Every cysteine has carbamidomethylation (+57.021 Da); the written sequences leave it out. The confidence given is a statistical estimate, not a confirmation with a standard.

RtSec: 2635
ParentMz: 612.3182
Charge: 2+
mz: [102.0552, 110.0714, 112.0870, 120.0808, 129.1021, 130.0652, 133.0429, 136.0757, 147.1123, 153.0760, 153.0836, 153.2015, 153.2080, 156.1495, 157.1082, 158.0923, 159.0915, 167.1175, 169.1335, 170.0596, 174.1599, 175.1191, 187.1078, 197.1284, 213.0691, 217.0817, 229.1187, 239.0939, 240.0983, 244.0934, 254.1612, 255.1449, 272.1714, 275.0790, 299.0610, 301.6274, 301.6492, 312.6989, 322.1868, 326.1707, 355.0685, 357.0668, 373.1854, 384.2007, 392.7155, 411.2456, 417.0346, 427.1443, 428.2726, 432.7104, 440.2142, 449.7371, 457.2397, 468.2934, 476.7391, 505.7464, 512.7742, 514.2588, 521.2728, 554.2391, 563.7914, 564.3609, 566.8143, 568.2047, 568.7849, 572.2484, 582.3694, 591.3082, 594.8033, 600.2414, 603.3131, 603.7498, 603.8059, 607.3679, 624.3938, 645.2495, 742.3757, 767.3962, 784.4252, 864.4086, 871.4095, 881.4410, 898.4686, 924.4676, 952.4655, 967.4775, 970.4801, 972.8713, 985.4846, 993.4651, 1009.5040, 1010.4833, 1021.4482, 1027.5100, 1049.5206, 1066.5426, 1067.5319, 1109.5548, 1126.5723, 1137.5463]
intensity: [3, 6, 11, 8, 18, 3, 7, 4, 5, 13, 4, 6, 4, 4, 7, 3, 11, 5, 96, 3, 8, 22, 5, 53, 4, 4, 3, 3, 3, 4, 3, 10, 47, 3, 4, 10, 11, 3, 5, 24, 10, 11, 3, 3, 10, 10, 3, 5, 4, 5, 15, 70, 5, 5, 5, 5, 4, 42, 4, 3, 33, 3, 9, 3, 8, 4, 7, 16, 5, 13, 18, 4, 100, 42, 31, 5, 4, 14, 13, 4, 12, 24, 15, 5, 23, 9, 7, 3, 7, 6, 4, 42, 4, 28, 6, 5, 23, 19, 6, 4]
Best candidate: PVENCPVRPR (confidence 99%)
Modifications: only the fixed ones | Theoretical neutral mass: 1222.6241 Da | Error: -1.8 ppm | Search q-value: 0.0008 | Observed mass: 1222.622 Da | Order taken from the database: P6-V7
Annotation: {"603.8059": "parent-NH3++", "169.1335": "a2", "449.7371": "y7++", "197.1284": "b2", "272.1714": "y2", "607.3679": "y5-NH3", "1010.4833": "y8-NH3", "514.2588": "y8++", "563.7914": "y9++", "624.3938": "y5", "1027.5100": "y8", "326.1707": "b3", "881.4410": "y7-NH3", "952.4655": "b8", "175.1191": "y1", "1109.5548": "y9-NH3", "603.3131": "parent-H2O++", "440.2142": "b4", "898.4686": "y7", "767.3962": "y6-NH3", "600.2414": "b5", "784.4252": "y6", "112.0870": "immonium R-NH3", "255.1449": "y2-NH3", "392.7155": "y6++", "411.2456": "y3-NH3", "133.0429": "immonium C(cam)", "157.1082": "y1-H2O", "1049.5206": "b9", "1126.5723": "y9", "476.7391": "b8++", "924.4676": "a8", "505.7464": "y8-NH3++", "244.0934": "int(EN)", "1009.5040": "y8-H2O", "572.2484": "a5", "428.2726": "y3", "384.2007": "y6-NH3++", "102.0552": "immonium E", "229.1187": "int(VE)", "312.6989": "y5++", "254.1612": "y2-H2O", "158.0923": "y1-NH3", "275.0790": "int(NC)"}

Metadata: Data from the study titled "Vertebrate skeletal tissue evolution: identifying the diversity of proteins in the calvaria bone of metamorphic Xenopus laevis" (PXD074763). Source species: Xenopus laevis. The sample: material: calvaria bone (frontoparietal); time: stage NF60 (metamorphic tadpole). Digestion: trypsin. Acquisition details: instrument Q Exactive HF-X, fragmentation HCD.